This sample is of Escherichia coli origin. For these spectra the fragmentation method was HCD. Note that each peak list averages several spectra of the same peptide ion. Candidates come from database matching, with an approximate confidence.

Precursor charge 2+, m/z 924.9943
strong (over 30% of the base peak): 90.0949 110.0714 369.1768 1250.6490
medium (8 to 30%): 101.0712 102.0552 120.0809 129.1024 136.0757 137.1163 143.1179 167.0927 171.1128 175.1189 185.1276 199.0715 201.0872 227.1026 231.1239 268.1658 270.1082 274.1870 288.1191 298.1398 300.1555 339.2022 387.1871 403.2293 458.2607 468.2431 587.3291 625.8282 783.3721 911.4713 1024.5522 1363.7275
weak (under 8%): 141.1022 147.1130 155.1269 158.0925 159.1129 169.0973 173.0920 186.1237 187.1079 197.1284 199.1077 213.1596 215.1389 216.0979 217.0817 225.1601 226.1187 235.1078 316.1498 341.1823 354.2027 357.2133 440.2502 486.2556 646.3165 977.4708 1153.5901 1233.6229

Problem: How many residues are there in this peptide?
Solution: Number of residues: 16.

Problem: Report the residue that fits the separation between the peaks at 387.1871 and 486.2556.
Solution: The distance between the peaks is 99.0685, which fits the residue mass of valine (V), 99.0684.

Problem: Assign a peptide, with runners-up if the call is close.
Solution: VAESVIPEIKHQDEVR (99%)

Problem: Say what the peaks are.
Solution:
1250.6490 → y10
110.0714 → imm. H
369.1768 → b4-H2O
171.1128 → b2
783.3721 → y6
387.1871 → b4
175.1189 → y1
625.8282 → y10^2
403.2293 → y3
227.1026 → internal PE
274.1870 → y2
270.1082 → internal AES-H2O
911.4713 → y7
468.2431 → b5-H2O
143.1179 → a2
201.0872 → internal AE
1363.7275 → y11
300.1555 → b3
298.1398 → internal ESV-H2O
199.0715 → internal ES-H2O
1024.5522 → y8
288.1191 → internal AES
458.2607 → a5
102.0552 → imm. E
101.0712 → imm. Q
217.0817 → internal ES
646.3165 → y5
486.2556 → b5
187.1079 → internal SV
199.1077 → internal PE-CO
1233.6229 → y10-NH3
173.0920 → internal AE-CO
159.1129 → internal SV-CO
1153.5901 → y9
169.0973 → internal SV-H2O
213.1596 → internal VI
316.1498 → internal ESV
158.0925 → y1-NH3

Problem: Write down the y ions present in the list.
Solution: y1, y2, y3, y5, y6, y7, y8, y9, y10 and y11.

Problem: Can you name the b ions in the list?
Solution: b2, b3, b4 and b5.